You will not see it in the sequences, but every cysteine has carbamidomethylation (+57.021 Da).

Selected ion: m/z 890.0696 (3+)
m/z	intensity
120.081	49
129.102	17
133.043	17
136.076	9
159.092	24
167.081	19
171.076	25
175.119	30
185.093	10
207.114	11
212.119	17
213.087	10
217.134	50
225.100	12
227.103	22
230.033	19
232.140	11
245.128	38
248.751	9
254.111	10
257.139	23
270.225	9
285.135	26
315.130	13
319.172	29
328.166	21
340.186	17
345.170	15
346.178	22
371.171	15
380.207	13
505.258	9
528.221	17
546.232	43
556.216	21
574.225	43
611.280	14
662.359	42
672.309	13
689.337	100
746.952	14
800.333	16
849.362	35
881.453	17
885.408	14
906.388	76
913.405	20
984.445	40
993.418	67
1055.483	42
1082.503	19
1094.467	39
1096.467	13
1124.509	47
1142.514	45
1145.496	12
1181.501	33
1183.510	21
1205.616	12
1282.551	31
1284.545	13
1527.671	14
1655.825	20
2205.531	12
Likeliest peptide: FSDSHPELAASPFTSTSGCPSWSGR, 0.99
Molecular formula: C115H166N32O40S
Monoisotopic mass: 2667.1660 Da
Taxon: Homo sapiens
Annotation: 120.081 = imm(F), 133.043 = imm(C(cam)), 159.092 = imm(W), 167.081 = internal-SP-H2O, 175.119 = y1, 185.093 = internal-SP, 207.114 = a2, 217.134 = internal-PF-CO, 225.100 = internal-SH, 227.103 = internal-PE, 232.140 = y2, 245.128 = internal-PF, 319.172 = y3, 328.166 = internal-PFT-H2O, 340.186 = internal-PEL, 345.170 = y6^2, 346.178 = internal-PFT, 371.171 = internal-PSW, 505.258 = y4, 546.232 = a5, 556.216 = b5-H2O, 574.225 = b5, 611.280 = b12-H2O^2, 672.309 = y6-NH3, 689.337 = y6, 800.333 = b7, 849.362 = y7, 885.408 = a8, 906.388 = y8, 913.405 = b8, 984.445 = b9, 993.418 = y9, 1055.483 = b10, 1094.467 = y10, 1124.509 = b11-H2O, 1142.514 = b11, 1181.501 = y11, 1282.551 = y12

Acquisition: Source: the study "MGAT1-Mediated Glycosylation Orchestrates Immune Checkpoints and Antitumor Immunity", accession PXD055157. The sample was sourced from Homo sapiens. Sample details: strain: MDA-MB-468; material: cell lysate; extract: anti-Flag immunopurification, on-bead digest. Enzyme used for proteolysis: trypsin. Fragment spectra were generated by HCD and measured on Q Exactive Plus.